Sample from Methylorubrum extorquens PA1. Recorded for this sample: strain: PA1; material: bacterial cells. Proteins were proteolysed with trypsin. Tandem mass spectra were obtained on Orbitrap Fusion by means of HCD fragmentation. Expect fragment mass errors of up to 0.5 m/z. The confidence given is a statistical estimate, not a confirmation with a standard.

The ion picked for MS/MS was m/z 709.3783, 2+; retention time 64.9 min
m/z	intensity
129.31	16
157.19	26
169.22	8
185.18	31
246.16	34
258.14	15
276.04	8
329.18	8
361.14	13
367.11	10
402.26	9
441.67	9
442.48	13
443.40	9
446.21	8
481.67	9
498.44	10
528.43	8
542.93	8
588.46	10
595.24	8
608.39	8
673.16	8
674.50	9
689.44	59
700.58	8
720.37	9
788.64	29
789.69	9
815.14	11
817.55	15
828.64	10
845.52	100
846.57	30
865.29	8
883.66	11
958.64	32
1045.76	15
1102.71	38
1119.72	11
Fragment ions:
y2	246.16
y3	361.14
y5	588.46
y6	689.44
y7	788.64
y8	845.52
y9	958.64
y10	1045.76
y11	1102.71
b2	185.18
y12-H2O++	608.39
b5-H2O	442.48
a2 or y1-H2O	157.19
prec-H2O++	700.58
y7 isotope	789.69
y8 isotope	846.57
Possible sequences:
1. ALMGSLGVTNLDAR | near certain
Mods: none | Elemental formula: C59H104N18O20S | Mass error: +1.8 ppm | Matched intensity: 66% | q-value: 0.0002 | Protein match: NADH-quinone oxidoreductase (nuoG, A0A2N9AWG6) | Location: 333-346 | Taxon: Methylorubrum extorquens | Precursor neutral mass: 1416.742 Da